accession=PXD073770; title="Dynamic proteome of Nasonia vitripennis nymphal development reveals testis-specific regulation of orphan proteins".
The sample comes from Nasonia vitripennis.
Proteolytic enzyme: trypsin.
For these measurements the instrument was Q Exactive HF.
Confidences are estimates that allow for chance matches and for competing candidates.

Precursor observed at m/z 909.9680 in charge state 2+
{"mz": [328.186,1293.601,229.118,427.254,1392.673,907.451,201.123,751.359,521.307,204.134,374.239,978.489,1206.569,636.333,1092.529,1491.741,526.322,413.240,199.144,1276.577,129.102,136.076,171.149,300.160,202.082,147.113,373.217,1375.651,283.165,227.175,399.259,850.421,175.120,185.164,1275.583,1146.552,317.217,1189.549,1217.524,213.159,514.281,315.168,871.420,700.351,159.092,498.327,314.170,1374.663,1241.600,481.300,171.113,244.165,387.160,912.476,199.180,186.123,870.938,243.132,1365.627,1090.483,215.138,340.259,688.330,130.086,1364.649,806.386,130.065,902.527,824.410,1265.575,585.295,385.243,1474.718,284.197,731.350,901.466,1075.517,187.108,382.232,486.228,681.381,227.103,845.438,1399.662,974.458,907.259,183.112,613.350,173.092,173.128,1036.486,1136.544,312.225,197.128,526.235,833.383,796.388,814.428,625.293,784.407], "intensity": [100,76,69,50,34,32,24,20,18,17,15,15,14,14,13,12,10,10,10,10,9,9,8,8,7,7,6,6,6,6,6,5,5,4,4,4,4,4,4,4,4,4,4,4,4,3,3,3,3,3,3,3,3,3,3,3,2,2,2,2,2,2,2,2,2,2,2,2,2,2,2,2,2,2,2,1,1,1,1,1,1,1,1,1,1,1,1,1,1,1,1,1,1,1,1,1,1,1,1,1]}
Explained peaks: 147.113 y1 +K | 204.134 y2 +G | 317.217 y3 +L | 374.239 y4 +G | 521.307 y5 +F | 636.333 y6 +D | 751.359 y7 +D | 850.421 y8 +V | 907.451 y9 +G | 978.489 y10 +A | 1092.529 y11 +N | 1206.569 y12 +N | 1293.601 y13 +S | 1392.673 y14 +V | 1491.741 y15 +V | 229.118 b2 +DL | 328.186 b3 +V | 427.254 b4 +V | 526.322 b5 +V | 613.350 b6 +S | 912.476 b9 +NNA | 129.102 y1-H2O | 130.086 y1-NH3 | 186.123 y2-H2O | 187.108 y2-NH3 | 1189.549 y12-NH3 | 1275.583 y13-H2O | 1276.577 y13-NH3 | 1374.663 y14-H2O | 1375.651 y14-NH3 | 688.330 y14-NH3^2 | 1474.718 y15-NH3 | 824.410 b8-NH3 | 201.123 a2 | 399.259 a4 | 498.327 a5 | 171.113 internal GL | 171.149 internal VV-CO | 185.164 internal LV-CO | 199.144 internal VV | 202.082 internal SN | 213.159 internal LV | 312.225 internal LVV | 385.243 internal VVVS | 387.160 internal SNNA
Peptide: DLVVVSNNAGVDDFGLGK, confident
Modifications: none
Chemical formula: C79H127N21O28
Monoisotopic mass: 1817.9159 Da
Precursor error: +3.0 ppm
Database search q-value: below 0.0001